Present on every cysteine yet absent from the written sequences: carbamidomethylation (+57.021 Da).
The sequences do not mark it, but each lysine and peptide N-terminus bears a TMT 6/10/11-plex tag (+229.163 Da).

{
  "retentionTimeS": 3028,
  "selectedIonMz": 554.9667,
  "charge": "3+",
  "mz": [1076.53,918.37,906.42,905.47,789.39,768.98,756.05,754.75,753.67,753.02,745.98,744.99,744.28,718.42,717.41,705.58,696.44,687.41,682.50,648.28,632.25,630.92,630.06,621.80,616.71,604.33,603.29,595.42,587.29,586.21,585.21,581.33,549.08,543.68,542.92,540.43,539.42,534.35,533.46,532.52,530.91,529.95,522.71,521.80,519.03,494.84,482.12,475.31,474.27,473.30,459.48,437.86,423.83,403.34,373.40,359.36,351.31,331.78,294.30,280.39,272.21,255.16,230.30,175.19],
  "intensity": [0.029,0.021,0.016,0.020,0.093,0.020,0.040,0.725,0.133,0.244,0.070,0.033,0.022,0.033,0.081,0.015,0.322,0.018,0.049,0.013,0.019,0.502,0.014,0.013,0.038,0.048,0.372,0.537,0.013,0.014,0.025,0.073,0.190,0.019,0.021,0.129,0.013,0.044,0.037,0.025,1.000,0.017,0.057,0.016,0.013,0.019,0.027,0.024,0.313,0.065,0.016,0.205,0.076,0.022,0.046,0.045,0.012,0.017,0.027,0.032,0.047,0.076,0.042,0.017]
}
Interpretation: KGTEADEAMPR
P(correct): 99%
Calculated mass: 1661.8813 Da; Matched intensity: 63%; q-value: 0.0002; From protein: RNA-binding protein 28 (PAPYR_408, A0ABQ8UX37); Protein positions: 512-522; Measured neutral mass: 1661.878 Da; Order not shown by the fragments: G2-T3
Annotated peaks: 272.21 (y2) | 403.34 (y3) | 474.27 (y4) | 603.29 (y5) | 789.39 (y7) | 918.37 (y8) | 1076.53 (y10) | 373.40 (b3²⁺) | 437.86 (b4²⁺) | 473.30 (b5²⁺) | 530.91 (b6²⁺) | 595.42 (b7²⁺) | 630.92 (b8²⁺) | 696.44 (b9²⁺) | 744.99 (b10²⁺) | 255.16 (y2-NH3) | 717.41 (a3) | 549.08 (precursor-H2O³⁺) | 475.31 (y4 13C) | 604.33 (y5 13C)

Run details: Material from Paratrimastix pyriformis was analysed. Sample details: material: cells; tmt channels: differential centrifugation subcellular fractions (LOPIT). Enzyme: trypsin. MS/MS on Orbitrap Fusion, fragmentation by CID. Expect fragment mass errors of up to 0.5 m/z.